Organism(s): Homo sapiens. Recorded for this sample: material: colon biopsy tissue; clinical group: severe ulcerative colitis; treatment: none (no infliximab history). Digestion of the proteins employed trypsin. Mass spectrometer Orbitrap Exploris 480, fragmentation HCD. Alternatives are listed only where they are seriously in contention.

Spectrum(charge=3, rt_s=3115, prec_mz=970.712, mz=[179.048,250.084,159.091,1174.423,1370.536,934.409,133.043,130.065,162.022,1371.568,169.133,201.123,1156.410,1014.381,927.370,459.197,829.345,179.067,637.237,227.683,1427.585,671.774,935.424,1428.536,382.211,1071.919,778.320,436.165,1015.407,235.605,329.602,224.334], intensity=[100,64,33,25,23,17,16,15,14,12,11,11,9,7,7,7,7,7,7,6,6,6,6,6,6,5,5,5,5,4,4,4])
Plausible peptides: {"DIGC[+57.0215]DQHTSC[+57.0215]PVGQTC[+57.0215]C[+57.0215]PSLGGSWAC[+57.0215]": "fairly confident"}
Modifications: carbamidomethylation on C4, carbamidomethylation on C10, carbamidomethylation on C16, carbamidomethylation on C17 and carbamidomethylation on C26
Matched intensity: 74%
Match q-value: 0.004
From protein: Progranulin (GRN, P28799)
Observed mass: 2909.114 Da
Termini: one end was not made by the enzyme
Matched peaks: 133.043 is imm(C(cam)), 159.091 is imm(W), 179.048 is y1, 201.123 is a2, 250.084 is y2, 436.165 is y3, 637.237 is y6, 778.320 is b14++, 927.370 is b8, 934.409 is y9, 1014.381 is b9, 1071.919 is b19-H2O++, 1156.410 is b10-H2O, 1174.423 is b10, 1370.536 is b12, 1427.585 is b13